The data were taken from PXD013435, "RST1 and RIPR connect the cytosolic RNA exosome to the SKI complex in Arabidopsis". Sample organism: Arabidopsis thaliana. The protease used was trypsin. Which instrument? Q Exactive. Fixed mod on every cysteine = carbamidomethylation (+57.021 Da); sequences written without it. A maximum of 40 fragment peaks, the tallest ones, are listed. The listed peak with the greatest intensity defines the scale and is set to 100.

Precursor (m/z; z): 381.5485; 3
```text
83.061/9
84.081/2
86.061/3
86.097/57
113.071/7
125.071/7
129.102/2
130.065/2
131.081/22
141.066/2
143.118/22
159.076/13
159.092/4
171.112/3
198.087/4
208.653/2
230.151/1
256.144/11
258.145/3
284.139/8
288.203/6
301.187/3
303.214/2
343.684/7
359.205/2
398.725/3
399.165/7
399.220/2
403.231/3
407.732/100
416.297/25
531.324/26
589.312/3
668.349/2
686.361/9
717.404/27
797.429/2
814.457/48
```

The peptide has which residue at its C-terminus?
Lysine, symbol K.

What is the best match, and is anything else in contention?
1) ASGIPWDLRK, near certain

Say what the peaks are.
84.08 → imm(K-NH3)
86.10 → imm(L/I)
129.10 → y1-H2O
131.08 → a2
141.07 → b2-H2O
143.12 → internal GI-CO
159.08 → b2
159.09 → imm(W)
171.11 → internal GI
198.09 → b3-H2O
208.65 → y3 2+
256.14 → internal PW-CO
258.15 → internal SGI
284.14 → internal PW
303.21 → y2
359.21 → y5 2+
398.73 → y6-H2O 2+
399.17 → internal PWD
399.22 → y6-NH3 2+
407.73 → y6 2+
416.30 → y3
531.32 → y4
668.35 → internal PWDLR
717.40 → y5
797.43 → y6-NH3
814.46 → y6